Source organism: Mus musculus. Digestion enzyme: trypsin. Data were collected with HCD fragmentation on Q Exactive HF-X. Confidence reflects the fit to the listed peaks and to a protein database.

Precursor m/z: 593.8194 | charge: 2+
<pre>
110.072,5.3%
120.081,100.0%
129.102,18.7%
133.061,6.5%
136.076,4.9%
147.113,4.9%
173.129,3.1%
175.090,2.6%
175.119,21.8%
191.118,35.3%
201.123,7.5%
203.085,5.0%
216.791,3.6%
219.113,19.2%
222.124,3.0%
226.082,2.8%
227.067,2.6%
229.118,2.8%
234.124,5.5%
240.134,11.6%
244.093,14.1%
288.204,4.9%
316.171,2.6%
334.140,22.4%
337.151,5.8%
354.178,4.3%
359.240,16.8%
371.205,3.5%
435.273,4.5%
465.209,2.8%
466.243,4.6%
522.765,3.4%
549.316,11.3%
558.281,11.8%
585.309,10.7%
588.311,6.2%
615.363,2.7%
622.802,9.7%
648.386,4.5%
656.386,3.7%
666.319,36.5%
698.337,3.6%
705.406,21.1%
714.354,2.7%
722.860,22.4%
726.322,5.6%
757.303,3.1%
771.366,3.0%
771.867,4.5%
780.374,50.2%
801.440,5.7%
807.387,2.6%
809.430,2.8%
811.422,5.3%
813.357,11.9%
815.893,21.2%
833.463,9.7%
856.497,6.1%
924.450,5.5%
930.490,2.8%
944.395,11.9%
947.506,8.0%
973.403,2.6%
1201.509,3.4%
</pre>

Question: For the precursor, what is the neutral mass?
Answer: The m/z less the proton mass (1.00728), all multiplied by 2, is 1185.624 Da.

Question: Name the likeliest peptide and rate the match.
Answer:
#1 [Gln->pyro-Glu]-QKNQGVNFLR [very high]

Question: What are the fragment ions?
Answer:
- 175.119: y_1 +R
- 288.204: y_2 +L
- 435.273: y_3 +F
- 549.316: y_4 +N
- 648.386: y_5 +V
- 705.406: y_6 +G
- 833.463: y_7 +Q
- 947.506: y_8 +N
- 240.134: b_2 +[Gln->pyro-Glu]-QK
- 354.178: b_3 +N
- 930.490: y_8-NH3
- 222.124: b_2-H2O
- 337.151: b_3-NH3
- 465.209: b_4-NH3
- 585.309: precursor-NH3^2
- 371.205: int. KNQ
- 120.081: immonium F
Looks chimeric with: DQMSMEGFSR/2 at m/z 594.25, with b_2 244.093, y_4 466.243, y_6 726.322, y_7 813.357, y_8 944.395